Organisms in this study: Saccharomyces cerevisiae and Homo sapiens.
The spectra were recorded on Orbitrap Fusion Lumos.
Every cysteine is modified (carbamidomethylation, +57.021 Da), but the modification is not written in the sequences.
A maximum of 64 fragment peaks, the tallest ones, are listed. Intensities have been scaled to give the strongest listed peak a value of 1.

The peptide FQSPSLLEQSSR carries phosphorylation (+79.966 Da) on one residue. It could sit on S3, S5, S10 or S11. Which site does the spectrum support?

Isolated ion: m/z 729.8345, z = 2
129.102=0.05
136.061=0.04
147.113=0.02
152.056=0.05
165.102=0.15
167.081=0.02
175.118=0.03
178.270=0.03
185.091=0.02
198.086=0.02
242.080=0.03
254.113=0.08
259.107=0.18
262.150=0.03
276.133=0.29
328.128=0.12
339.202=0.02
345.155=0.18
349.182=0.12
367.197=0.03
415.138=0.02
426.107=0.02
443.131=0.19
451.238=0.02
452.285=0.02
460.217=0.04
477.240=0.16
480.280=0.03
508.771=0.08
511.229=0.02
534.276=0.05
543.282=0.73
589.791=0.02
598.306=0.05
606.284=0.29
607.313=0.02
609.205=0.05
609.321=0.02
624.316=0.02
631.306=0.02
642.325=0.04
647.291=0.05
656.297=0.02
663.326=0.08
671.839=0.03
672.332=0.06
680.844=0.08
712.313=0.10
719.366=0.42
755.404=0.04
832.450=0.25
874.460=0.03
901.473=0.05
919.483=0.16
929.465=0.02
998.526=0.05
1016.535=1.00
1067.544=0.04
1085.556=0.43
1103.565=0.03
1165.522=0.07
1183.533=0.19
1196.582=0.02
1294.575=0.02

Localized to S3: FQS[Phospho]PSLLEQSSR. Evidence: b(3) at 443.131, y(8) at 919.483 and y(9) at 1016.535. Fits S3. Does not fit S5. Modification at S3 explains y(5) at 606.284, y(6) at 719.366 and y(9) at 1016.535; modification at S10 does not. When tested against y(5) at 606.284, y(6) at 719.366 and y(9) at 1016.535, the placement at S3 holds and the placement at S11 does not.

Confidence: secure
Fragment assignments: 1016.535: y(9) | 543.282: y(10)-H3PO4²⁺ | 1085.556: y(10)-H3PO4 | 719.366: y(6) | 606.284: y(5) | 276.133: b(2) | 832.450: y(7) | 1183.533: y(10) | 443.131: b(3) | 345.155: b(3)-H3PO4 | 259.107: b(2)-NH3 | 919.483: y(8) | 477.240: y(4) | 349.182: y(3) | 680.844: prec-H3PO4²⁺ | 508.771: y(9)²⁺ | 1165.522: y(10)-H2O | 609.205: b(5)-H2O | 647.291: y(11)-H2O²⁺ | 998.526: y(9)-H2O | 901.473: y(8)-H2O | 642.325: b(6)-H3PO4 | 755.404: b(7)-H3PO4 | 460.217: y(4)-NH3 | 262.150: y(2) | 175.118: y(1) | 167.081: internal PS-H2O | 607.313: y(11)-H3PO4²⁺ | 451.238: y(8)-H2O²⁺ | 1294.575: y(11)-NH3 | 415.138: a(3) | 426.107: b(3)-NH3 | 656.297: y(11)²⁺ | 185.091: internal PS